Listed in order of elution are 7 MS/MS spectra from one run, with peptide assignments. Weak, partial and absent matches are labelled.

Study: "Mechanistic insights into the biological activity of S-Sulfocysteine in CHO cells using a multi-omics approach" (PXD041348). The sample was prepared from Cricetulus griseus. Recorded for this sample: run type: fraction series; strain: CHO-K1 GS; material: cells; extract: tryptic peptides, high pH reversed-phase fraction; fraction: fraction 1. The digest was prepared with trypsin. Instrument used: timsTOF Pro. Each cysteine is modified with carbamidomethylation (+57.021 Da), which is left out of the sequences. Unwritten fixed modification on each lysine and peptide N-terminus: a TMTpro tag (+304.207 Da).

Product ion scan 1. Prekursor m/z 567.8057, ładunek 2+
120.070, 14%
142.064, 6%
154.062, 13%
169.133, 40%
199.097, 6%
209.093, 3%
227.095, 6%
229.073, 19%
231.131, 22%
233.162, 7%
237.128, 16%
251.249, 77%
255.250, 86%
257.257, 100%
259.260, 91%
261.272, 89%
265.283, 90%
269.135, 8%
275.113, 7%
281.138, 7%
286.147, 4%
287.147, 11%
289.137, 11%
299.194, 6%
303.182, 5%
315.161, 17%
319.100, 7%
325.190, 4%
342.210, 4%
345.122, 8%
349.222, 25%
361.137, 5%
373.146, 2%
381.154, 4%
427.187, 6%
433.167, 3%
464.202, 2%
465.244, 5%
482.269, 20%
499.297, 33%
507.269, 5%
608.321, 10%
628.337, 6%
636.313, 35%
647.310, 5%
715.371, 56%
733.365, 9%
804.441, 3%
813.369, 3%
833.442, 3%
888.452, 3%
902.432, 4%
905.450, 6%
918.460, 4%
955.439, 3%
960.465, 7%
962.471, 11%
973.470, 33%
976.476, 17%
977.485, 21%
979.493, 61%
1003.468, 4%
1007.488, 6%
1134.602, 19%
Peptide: DSEPVQR
Reliability: 80%
Alternatives: other [20%]
Neutral mass: 1133.597 Da
Labelled peaks:
120.070, 14% [?]
142.064, 6% [?]
154.062, 13% [?]
169.133, 40% [?]
199.097, 6% [?]
209.093, 3% [?]
227.095, 6% [?]
229.073, 19% [?]
231.131, 22% [?]
233.162, 7% [?]
237.128, 16% [?]
251.249, 77% [?]
255.250, 86% [?]
257.257, 100% [?]
259.260, 91% [?]
261.272, 89% [?]
265.283, 90% [?]
269.135, 8% [?]
275.113, 7% [?]
281.138, 7% [?]
286.147, 4% [y2-NH3]
287.147, 11% [?]
289.137, 11% [?]
299.194, 6% [?]
303.182, 5% [?]
315.161, 17% [?]
319.100, 7% [?]
325.190, 4% [?]
342.210, 4% [?]
345.122, 8% [?]
349.222, 25% [?]
361.137, 5% [?]
373.146, 2% [?]
381.154, 4% [?]
427.187, 6% [?]
433.167, 3% [?]
464.202, 2% [?]
465.244, 5% [?]
482.269, 20% [y4-NH3]
499.297, 33% [y4]
507.269, 5% [b2]
608.321, 10% [a3]
628.337, 6% [y5]
636.313, 35% [b3]
647.310, 5% [?]
715.371, 56% [y6]
733.365, 9% [b4]
804.441, 3% [?]
813.369, 3% [?]
833.442, 3% [?]
888.452, 3% [?]
902.432, 4% [?]
905.450, 6% [?]
918.460, 4% [?]
955.439, 3% [?]
960.465, 7% [?]
962.471, 11% [?]
973.470, 33% [?]
976.476, 17% [?]
977.485, 21% [?]
979.493, 61% [?]
1003.468, 4% [?]
1007.488, 6% [?]
1134.602, 19% [precursor]

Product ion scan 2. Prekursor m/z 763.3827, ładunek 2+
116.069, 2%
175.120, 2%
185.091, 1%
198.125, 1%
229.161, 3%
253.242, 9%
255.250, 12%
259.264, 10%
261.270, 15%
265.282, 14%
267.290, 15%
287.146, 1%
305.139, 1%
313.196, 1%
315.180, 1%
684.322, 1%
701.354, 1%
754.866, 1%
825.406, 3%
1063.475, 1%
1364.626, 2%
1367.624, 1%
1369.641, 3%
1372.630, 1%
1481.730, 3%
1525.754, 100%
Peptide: ASCTTPQEATR
Reliability: 75%
Alternatives: other [25%]
Neutral mass: 1524.751 Da
Labelled peaks:
116.069, 2% [?]
175.120, 2% [y1]
185.091, 1% [?]
198.125, 1% [?]
229.161, 3% [?]
253.242, 9% [?]
255.250, 12% [?]
259.264, 10% [?]
261.270, 15% [?]
265.282, 14% [?]
267.290, 15% [?]
287.146, 1% [?]
305.139, 1% [?]
313.196, 1% [?]
315.180, 1% [?]
684.322, 1% [y6-NH3]
701.354, 1% [y6]
754.866, 1% [precursor-NH3++]
825.406, 3% [b5]
1063.475, 1% [y9]
1364.626, 2% [?]
1367.624, 1% [?]
1369.641, 3% [?]
1372.630, 1% [?]
1481.730, 3% [?]
1525.754, 100% [precursor]

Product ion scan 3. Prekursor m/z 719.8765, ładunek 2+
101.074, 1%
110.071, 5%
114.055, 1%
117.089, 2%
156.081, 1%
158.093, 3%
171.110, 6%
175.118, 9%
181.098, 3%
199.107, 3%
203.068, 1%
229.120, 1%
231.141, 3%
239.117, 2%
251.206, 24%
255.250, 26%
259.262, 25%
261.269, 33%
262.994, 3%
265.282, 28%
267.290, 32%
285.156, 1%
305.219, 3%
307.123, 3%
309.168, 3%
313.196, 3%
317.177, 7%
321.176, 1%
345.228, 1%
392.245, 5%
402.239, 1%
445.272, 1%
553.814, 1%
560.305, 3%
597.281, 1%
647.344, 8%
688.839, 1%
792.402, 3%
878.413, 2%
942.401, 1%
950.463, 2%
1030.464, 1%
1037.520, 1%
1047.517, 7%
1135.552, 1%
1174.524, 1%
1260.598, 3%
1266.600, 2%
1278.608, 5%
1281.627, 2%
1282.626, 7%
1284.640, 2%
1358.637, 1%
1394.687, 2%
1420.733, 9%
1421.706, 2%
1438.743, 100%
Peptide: SPTSDSASVQR
Reliability: 80%
Alternatives: other [20%]
Neutral mass: 1437.738 Da
Labelled peaks:
101.074, 1% [?]
110.071, 5% [?]
114.055, 1% [?]
117.089, 2% [?]
156.081, 1% [?]
158.093, 3% [y1-NH3]
171.110, 6% [?]
175.118, 9% [y1]
181.098, 3% [?]
199.107, 3% [?]
203.068, 1% [?]
229.120, 1% [?]
231.141, 3% [?]
239.117, 2% [?]
251.206, 24% [?]
255.250, 26% [?]
259.262, 25% [?]
261.269, 33% [?]
262.994, 3% [?]
265.282, 28% [?]
267.290, 32% [?]
285.156, 1% [?]
305.219, 3% [?]
307.123, 3% [?]
309.168, 3% [?]
313.196, 3% [?]
317.177, 7% [?]
321.176, 1% [?]
345.228, 1% [?]
392.245, 5% [b1]
402.239, 1% [y3]
445.272, 1% [?]
553.814, 1% [?]
560.305, 3% [y5]
597.281, 1% [?]
647.344, 8% [y6]
688.839, 1% [?]
792.402, 3% [b5]
878.413, 2% [?]
942.401, 1% [?]
950.463, 2% [b7]
1030.464, 1% [y10-NH3]
1037.520, 1% [b8]
1047.517, 7% [y10]
1135.552, 1% [?]
1174.524, 1% [?]
1260.598, 3% [?]
1266.600, 2% [?]
1278.608, 5% [?]
1281.627, 2% [?]
1282.626, 7% [?]
1284.640, 2% [?]
1358.637, 1% [?]
1394.687, 2% [?]
1420.733, 9% [?]
1421.706, 2% [?]
1438.743, 100% [precursor]

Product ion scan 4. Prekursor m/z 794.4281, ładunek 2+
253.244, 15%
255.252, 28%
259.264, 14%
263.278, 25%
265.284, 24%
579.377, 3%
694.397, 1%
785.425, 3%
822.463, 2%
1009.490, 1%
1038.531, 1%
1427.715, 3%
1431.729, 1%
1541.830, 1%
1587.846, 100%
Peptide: SSASEGADQK
Reliability: 90%
Modified residues: only the fixed ones | Formula: C53[13C]14H112N14[15N]4O25 | Monoisotopic mass: 1586.8397 Da | Explained intensity: 50% | Cleavages seen: 4 of 9 | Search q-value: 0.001 | Neutral mass: 1586.842 Da | Cleavage: one end was not made by the enzyme | Order not shown by the fragments: S1-A3, S4-E5, G6-A7, Q9-K10
Labelled peaks:
253.244, 15% [?]
255.252, 28% [?]
259.264, 14% [?]
263.278, 25% [?]
265.284, 24% [?]
579.377, 3% [y2]
694.397, 1% [y3]
785.425, 3% [precursor-H2O++]
822.463, 2% [y5]
1009.490, 1% [b8]
1038.531, 1% [y7]
1427.715, 3% [?]
1431.729, 1% [?]
1541.830, 1% [?]
1587.846, 100% [precursor]

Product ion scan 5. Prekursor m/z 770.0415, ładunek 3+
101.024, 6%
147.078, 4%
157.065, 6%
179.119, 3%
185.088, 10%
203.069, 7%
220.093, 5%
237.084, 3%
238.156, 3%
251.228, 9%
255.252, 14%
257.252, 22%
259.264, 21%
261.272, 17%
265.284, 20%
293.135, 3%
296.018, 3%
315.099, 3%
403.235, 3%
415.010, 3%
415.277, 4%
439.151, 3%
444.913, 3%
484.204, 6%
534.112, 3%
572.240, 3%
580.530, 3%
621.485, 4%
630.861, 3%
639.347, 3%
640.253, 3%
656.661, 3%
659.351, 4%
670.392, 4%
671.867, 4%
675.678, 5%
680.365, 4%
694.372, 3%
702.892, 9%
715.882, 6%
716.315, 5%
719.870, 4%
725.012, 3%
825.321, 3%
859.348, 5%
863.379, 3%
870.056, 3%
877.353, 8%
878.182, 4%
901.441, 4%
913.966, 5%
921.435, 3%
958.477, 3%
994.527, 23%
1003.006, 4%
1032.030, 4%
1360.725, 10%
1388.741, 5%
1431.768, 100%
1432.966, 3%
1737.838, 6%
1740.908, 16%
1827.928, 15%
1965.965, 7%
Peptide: HSRPPDPPATAPPDSSSSSN
Reliability: 75%
Alternatives: other [25%]
Neutral mass: 2307.103 Da
Labelled peaks:
101.024, 6% [?]
147.078, 4% [?]
157.065, 6% [?]
179.119, 3% [?]
185.088, 10% [?]
203.069, 7% [y2-NH3]
220.093, 5% [y2]
237.084, 3% [?]
238.156, 3% [?]
251.228, 9% [?]
255.252, 14% [?]
257.252, 22% [?]
259.264, 21% [?]
261.272, 17% [?]
265.284, 20% [?]
293.135, 3% [?]
296.018, 3% [?]
315.099, 3% [?]
403.235, 3% [?]
415.010, 3% [?]
415.277, 4% [?]
439.151, 3% [?]
444.913, 3% [?]
484.204, 6% [int(PPDSS)]
534.112, 3% [?]
572.240, 3% [?]
580.530, 3% [?]
621.485, 4% [?]
630.861, 3% [?]
639.347, 3% [?]
640.253, 3% [?]
656.661, 3% [?]
659.351, 4% [?]
670.392, 4% [?]
671.867, 4% [b10-H2O++]
675.678, 5% [?]
680.365, 4% [?]
694.372, 3% [?]
702.892, 9% [?]
715.882, 6% [?]
716.315, 5% [?]
719.870, 4% [?]
725.012, 3% [?]
825.321, 3% [?]
859.348, 5% [y9-H2O]
863.379, 3% [?]
870.056, 3% [?]
877.353, 8% [y9]
878.182, 4% [?]
901.441, 4% [?]
913.966, 5% [?]
921.435, 3% [?]
958.477, 3% [?]
994.527, 23% [?]
1003.006, 4% [?]
1032.030, 4% [?]
1360.725, 10% [b10]
1388.741, 5% [?]
1431.768, 100% [b11]
1432.966, 3% [?]
1737.838, 6% [?]
1740.908, 16% [b14]
1827.928, 15% [b15]
1965.965, 7% [?]

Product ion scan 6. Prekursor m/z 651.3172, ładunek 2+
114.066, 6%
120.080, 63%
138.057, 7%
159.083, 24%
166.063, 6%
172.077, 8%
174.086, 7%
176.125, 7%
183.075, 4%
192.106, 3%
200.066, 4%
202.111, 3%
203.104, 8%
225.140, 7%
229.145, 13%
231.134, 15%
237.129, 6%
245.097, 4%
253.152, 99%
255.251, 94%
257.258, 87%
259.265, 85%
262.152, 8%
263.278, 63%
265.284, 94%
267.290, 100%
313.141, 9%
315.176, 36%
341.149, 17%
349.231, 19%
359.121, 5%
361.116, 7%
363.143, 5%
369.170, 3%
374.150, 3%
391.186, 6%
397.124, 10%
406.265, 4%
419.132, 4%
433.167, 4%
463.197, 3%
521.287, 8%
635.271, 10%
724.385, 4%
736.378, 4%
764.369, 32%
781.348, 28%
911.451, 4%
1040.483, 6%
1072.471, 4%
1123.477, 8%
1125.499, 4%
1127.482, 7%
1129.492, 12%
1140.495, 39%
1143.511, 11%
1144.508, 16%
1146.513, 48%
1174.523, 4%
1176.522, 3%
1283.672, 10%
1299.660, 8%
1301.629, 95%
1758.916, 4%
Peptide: TDENFESR
Reliability: 45%
Alternatives: other [55%]
Neutral mass: 1300.620 Da
Labelled peaks:
114.066, 6% [?]
120.080, 63% [immonium F]
138.057, 7% [?]
159.083, 24% [?]
166.063, 6% [?]
172.077, 8% [?]
174.086, 7% [?]
176.125, 7% [?]
183.075, 4% [?]
192.106, 3% [?]
200.066, 4% [?]
202.111, 3% [?]
203.104, 8% [?]
225.140, 7% [?]
229.145, 13% [?]
231.134, 15% [?]
237.129, 6% [?]
245.097, 4% [?]
253.152, 99% [?]
255.251, 94% [?]
257.258, 87% [?]
259.265, 85% [?]
262.152, 8% [y2]
263.278, 63% [?]
265.284, 94% [?]
267.290, 100% [?]
313.141, 9% [?]
315.176, 36% [?]
341.149, 17% [?]
349.231, 19% [?]
359.121, 5% [?]
361.116, 7% [?]
363.143, 5% [?]
369.170, 3% [?]
374.150, 3% [?]
391.186, 6% [y3]
397.124, 10% [?]
406.265, 4% [b1]
419.132, 4% [?]
433.167, 4% [?]
463.197, 3% [?]
521.287, 8% [b2]
635.271, 10% [y5-NH3]
724.385, 4% [?]
736.378, 4% [a4]
764.369, 32% [b4]
781.348, 28% [y6]
911.451, 4% [b5]
1040.483, 6% [b6]
1072.471, 4% [?]
1123.477, 8% [?]
1125.499, 4% [?]
1127.482, 7% [?]
1129.492, 12% [?]
1140.495, 39% [?]
1143.511, 11% [?]
1144.508, 16% [?]
1146.513, 48% [?]
1174.523, 4% [?]
1176.522, 3% [?]
1283.672, 10% [?]
1299.660, 8% [?]
1301.629, 95% [precursor]
1758.916, 4% [?]

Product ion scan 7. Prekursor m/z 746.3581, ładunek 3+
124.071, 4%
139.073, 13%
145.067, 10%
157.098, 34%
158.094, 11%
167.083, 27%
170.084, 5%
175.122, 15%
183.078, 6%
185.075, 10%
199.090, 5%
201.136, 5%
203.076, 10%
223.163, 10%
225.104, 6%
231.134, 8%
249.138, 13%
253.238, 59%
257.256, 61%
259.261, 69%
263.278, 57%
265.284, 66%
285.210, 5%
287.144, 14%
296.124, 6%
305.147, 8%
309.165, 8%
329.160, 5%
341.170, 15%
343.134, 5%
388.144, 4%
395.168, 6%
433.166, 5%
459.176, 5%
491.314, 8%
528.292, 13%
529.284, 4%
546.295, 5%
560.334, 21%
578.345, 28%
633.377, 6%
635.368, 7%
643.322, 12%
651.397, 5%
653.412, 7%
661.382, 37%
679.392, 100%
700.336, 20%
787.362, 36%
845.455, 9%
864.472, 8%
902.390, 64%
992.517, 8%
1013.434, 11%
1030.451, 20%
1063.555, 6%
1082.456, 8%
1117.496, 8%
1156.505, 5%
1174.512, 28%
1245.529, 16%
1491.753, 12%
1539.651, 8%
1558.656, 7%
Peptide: SVSTPSEAGSQDSGDGAVGS(-18.01)R
Reliability: 65%
Alternatives: SVSTPSEAGSQDSGD(-18.01)GAVGSR [20%]; other [15%]
Positional isomers that this scan does not fully resolve.
Protein match: Cytoplasmic dynein 1 intermediate chain 2 (Dync1i2, A0A8C2LAW3) | Position in protein: 92-112 | Neutral mass: 2236.052 Da
Labelled peaks (first sequence):
124.071, 4% [?]
139.073, 13% [?]
145.067, 10% [?]
157.098, 34% [int(VG)]
158.094, 11% [y1-NH3]
167.083, 27% [?]
170.084, 5% [?]
175.122, 15% [y1]
183.078, 6% [?]
185.075, 10% [?]
199.090, 5% [?]
201.136, 5% [?]
203.076, 10% [?]
223.163, 10% [?]
225.104, 6% [?]
231.134, 8% [?]
249.138, 13% [?]
253.238, 59% [?]
257.256, 61% [?]
259.261, 69% [?]
263.278, 57% [?]
265.284, 66% [?]
285.210, 5% [?]
287.144, 14% [?]
296.124, 6% [?]
305.147, 8% [?]
309.165, 8% [?]
329.160, 5% [?]
341.170, 15% [?]
343.134, 5% [?]
388.144, 4% [int(GSQD)]
395.168, 6% [?]
433.166, 5% [?]
459.176, 5% [?]
491.314, 8% [b2]
528.292, 13% [y6]
529.284, 4% [?]
546.295, 5% [?]
560.334, 21% [b3-H2O]
578.345, 28% [b3]
633.377, 6% [?]
635.368, 7% [?]
643.322, 12% [y7]
651.397, 5% [a4]
653.412, 7% [?]
661.382, 37% [b4-H2O]
679.392, 100% [b4]
700.336, 20% [y8]
787.362, 36% [y9]
845.455, 9% [b6-H2O]
864.472, 8% [?]
902.390, 64% [y10]
992.517, 8% [b7]
1013.434, 11% [y11-NH3]
1030.451, 20% [y11]
1063.555, 6% [b8]
1082.456, 8% [?]
1117.496, 8% [y12]
1156.505, 5% [y13-H2O]
1174.512, 28% [y13]
1245.529, 16% [y14]
1491.753, 12% [?]
1539.651, 8% [?]
1558.656, 7% [y17]